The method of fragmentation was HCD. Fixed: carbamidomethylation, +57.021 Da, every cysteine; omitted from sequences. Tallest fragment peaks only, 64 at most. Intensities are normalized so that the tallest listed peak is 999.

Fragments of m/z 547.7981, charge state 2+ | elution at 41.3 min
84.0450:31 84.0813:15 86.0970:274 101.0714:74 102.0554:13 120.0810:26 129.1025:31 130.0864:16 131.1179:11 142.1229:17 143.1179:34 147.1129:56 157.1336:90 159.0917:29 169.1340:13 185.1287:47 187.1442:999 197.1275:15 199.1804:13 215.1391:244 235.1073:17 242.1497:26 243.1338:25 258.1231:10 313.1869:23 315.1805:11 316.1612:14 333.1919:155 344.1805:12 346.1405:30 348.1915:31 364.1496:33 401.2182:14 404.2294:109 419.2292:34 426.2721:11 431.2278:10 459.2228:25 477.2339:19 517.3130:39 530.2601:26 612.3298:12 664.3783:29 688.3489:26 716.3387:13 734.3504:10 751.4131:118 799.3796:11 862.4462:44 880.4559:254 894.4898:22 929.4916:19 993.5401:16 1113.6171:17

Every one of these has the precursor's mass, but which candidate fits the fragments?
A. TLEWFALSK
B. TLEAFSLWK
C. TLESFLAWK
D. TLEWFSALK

Choice C (TLESFLAWK). Match counts for b and y ions: 7 for A, 7 for B, 10 for C and 7 for D.

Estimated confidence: very high
Marked peaks:
147.11: y_1
333.19: y_2
404.23: y_3
517.31: y_4
664.38: y_5
751.41: y_6
880.46: y_7
993.54: y_8
215.14: b_2
344.18: b_3
129.10: y_1-H2O
130.09: y_1-NH3
315.18: y_2-H2O
862.45: y_7-H2O
197.13: b_2-H2O
187.14: a_2
157.13: LA-CO internal
185.13: LA internal
235.11: SF internal
243.13: LE internal
258.12: AW internal
346.14: ESF-H2O internal
348.19: SFL internal
364.15: ESF internal
419.23: SFLA internal
477.23: LESF internal
84.05: imm. E-H2O
84.08: imm. K-NH3
86.10: imm. L/I
102.06: imm. E
120.08: imm. F
159.09: imm. W